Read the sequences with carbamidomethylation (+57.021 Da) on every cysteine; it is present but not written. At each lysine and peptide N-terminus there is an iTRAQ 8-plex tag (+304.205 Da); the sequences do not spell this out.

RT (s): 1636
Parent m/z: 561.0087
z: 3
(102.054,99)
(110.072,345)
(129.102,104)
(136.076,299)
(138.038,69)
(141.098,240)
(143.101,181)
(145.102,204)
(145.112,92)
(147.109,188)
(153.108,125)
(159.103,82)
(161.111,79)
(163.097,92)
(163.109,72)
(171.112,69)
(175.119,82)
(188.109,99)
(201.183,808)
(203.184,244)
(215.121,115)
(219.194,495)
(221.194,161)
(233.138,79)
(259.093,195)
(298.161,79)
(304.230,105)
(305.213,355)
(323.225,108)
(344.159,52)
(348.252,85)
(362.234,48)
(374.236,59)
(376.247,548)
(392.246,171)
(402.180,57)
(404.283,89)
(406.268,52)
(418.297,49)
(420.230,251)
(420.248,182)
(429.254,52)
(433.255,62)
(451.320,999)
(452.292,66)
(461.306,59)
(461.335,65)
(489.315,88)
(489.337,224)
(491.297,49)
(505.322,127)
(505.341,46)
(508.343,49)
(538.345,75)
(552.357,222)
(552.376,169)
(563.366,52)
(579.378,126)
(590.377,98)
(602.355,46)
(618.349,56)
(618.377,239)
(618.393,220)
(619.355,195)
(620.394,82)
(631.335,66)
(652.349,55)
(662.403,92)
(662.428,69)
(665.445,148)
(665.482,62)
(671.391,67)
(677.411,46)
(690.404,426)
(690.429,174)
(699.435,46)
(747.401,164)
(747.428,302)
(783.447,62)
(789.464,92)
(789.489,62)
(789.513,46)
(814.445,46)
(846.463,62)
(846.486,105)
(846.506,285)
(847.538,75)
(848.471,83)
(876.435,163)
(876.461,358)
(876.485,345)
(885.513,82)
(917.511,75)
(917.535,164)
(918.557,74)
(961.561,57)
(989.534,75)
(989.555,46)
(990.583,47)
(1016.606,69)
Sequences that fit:
  ALEEELLQK (very strong)
Formula: C61[13C]14H129N17[15N]2O23; Monoisotopic mass: 1679.9919 Da; Bond coverage: 8 of 8
Matched peaks:
451.32  y1
579.38  y2
376.25  b1
489.34  b2
618.38  b3
747.43  b4
876.46  b5
989.56  b6
348.25  a1
461.34  a2
590.38  a3
848.47  a5
102.05  Imm-E
305.21  cleaved tag

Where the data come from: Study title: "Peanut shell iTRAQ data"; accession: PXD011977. Species of origin: Arachis hypogaea. The sample: run type: fraction series; material: shell; extract: high-pH reversed-phase peptide fraction; itraq channels: mixed treatment conditions. The peptides result from digestion with trypsin. Mass spectrometer: TripleTOF 5600.